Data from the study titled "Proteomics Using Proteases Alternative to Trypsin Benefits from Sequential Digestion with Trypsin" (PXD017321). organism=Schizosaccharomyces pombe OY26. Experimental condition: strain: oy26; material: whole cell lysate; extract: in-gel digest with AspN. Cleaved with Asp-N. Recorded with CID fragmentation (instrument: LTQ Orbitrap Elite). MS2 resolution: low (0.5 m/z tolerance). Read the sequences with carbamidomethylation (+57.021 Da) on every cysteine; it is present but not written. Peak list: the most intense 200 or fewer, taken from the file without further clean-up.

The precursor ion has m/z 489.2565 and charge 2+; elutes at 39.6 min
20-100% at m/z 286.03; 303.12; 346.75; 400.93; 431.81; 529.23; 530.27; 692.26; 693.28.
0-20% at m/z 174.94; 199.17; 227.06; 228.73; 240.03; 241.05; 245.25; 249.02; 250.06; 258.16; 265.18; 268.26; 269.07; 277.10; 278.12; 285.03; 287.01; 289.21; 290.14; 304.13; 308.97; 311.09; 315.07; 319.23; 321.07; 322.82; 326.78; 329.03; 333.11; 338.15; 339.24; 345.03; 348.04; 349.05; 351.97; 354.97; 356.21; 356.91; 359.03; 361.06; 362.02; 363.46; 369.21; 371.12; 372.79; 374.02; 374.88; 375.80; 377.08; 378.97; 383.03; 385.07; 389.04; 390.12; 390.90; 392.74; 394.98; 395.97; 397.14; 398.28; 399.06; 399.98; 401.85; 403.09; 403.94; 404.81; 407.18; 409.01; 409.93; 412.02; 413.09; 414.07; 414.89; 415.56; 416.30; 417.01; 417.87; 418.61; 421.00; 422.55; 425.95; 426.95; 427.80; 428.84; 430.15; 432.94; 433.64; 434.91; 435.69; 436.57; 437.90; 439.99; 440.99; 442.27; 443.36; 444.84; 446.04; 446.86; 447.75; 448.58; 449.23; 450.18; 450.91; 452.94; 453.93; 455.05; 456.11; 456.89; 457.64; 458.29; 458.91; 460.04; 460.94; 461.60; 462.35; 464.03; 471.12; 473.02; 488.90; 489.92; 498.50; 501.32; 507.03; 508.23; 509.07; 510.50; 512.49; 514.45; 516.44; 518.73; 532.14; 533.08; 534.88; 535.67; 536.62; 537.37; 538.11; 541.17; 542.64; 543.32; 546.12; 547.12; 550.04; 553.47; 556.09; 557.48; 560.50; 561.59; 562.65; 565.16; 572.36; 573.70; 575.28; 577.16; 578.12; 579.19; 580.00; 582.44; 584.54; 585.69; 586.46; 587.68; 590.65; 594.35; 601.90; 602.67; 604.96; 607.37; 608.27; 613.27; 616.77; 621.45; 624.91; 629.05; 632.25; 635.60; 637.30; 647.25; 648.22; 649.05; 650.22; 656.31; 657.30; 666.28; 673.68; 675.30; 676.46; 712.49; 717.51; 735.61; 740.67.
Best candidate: DGIYPEKR
Certainty: 0.99
Mods: none | Molecular formula: C43H68N12O14 | Error: +0.7 ppm | Share of listed intensity explained: 41% | Backbone bonds with an ion: 5 of 7 | Source protein: Probable phosphatase SPAC5H10.03 (SPAC5H10.03, Q09676) | Organism: Schizosaccharomyces pombe | Order not fixed by the main ion series: G2-I3, P5-E6
Peak labels:
y1: 174.94
a3: 258.16
b3: 286.03
y2: 303.12
y5^2: 346.75
y7^2: 431.81
b4: 449.23
b4 M+1: 450.18
y4: 529.23
y4 M+1: 530.27
b6 or y5-NH3: 675.30
y5: 692.26
y5 M+1: 693.28